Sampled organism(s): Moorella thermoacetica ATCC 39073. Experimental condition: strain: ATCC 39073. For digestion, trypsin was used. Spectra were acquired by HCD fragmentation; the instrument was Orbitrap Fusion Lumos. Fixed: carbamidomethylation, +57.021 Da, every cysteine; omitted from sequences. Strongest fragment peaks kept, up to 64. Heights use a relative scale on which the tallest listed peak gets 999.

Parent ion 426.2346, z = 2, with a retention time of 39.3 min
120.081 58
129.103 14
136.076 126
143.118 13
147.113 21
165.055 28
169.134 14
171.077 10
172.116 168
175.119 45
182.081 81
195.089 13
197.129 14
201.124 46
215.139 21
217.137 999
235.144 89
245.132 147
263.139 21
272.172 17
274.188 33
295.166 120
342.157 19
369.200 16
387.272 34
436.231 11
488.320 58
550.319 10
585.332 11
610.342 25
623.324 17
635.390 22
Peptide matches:
* ESFTIVR: 0.90
Modifications: none
Error: -0.3 ppm
Share of listed intensity explained: 11%
Backbone bonds with an ion: 5 of 6
Measured neutral mass: 850.455 Da
Residues whose order the peaks leave open: E1-S2
Ions assigned: 120.08 [imm. F], 488.32 [y4], 175.12 [y1], 387.27 [y3], 274.19 [y2], 635.39 [y5]